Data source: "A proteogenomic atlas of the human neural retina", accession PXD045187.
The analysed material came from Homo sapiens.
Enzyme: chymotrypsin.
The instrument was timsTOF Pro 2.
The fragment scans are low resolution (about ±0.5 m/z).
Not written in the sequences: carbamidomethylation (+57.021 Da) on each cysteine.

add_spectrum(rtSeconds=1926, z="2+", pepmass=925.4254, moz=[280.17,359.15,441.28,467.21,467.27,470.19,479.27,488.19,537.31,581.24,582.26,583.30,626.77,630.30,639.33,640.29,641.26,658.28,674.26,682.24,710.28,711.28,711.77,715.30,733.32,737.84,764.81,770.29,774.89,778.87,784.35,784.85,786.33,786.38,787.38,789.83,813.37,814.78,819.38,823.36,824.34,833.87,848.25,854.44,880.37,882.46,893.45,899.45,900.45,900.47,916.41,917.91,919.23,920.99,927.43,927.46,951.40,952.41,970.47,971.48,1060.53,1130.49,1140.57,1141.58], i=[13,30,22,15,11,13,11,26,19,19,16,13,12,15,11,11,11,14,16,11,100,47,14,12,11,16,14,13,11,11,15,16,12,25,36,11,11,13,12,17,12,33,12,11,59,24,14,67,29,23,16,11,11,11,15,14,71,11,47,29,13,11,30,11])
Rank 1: LAQQESEIAGIENDEGF, 99%
PTMs: none; Calculated monoisotopic mass: 1848.8378 Da; Mass error: -0.8 ppm; Explained intensity: 50%; Backbone bonds with an ion: 8 of 16; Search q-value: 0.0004; From protein: Clathrin light chain B (CLTB, P09497); Protein's organism: Homo sapiens; Order not shown by the fragments: L1-Q4, E5-E7, D14-F17
Labelled peaks: 710.28 y6; 951.40 y9; 899.45 b8; 880.37 y8; 711.28 y6 13C; 970.47 b9; 1140.57 b11; 971.48 b9 13C; 900.45 b8 13C; 786.38 b7; 882.46 b8-NH3; 441.28 b4; 581.24 y5; 823.36 y7; 916.41 precursor-H2O++; 467.21 y4; 1141.58 b11 13C; 640.29 b6-NH3; 952.41 y9 13C; 639.33 b6-H2O